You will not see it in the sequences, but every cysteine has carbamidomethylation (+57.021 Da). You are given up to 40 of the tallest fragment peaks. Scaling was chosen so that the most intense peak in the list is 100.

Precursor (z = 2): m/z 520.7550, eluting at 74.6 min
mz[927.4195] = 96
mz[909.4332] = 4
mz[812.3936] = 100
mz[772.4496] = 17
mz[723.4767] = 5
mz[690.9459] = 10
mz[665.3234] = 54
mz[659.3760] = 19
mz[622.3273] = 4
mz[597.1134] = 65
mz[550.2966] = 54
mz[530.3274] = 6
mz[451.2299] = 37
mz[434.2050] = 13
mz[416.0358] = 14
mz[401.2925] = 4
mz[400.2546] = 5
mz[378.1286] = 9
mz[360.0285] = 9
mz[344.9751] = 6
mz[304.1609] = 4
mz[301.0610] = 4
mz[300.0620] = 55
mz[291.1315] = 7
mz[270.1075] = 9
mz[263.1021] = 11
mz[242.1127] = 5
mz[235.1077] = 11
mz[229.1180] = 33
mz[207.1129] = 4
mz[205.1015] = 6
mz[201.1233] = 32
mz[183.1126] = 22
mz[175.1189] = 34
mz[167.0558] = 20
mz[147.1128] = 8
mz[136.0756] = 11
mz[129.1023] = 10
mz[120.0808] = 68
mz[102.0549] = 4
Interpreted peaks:
102.0549,Imm-E
120.0808,Imm-F
175.1189,y1
201.1233,a2
229.1180,b2
235.1077,DF-CO internal
263.1021,DF internal
304.1609,y2
378.1286,DFD internal
434.2050,y3-NH3
451.2299,y3
550.2966,y4
665.3234,y5
812.3936,y6
927.4195,y7
Match: IDFDVFER
Confidence: near certain, 99%
Mods: none | Molecular formula: C48H69N11O15 | Calculated monoisotopic mass: 1039.4975 Da | Precursor error: -1.9 ppm | Intensity explained: 63% | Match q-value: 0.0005 | Protein match: Dynein heavy chain at 16F (Dhc16F, Q9VWZ3) | Protein positions: 3940-3947 | Neutral mass: 1039.495 Da

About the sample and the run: Source species: Drosophila melanogaster. Recorded for this sample: strain: w1118; material: sperm from seminal vesicles; time: 7 days old; medium: cornmeal medium. Proteins were cut into peptides with trypsin. What were the spectra measured on? Q Exactive.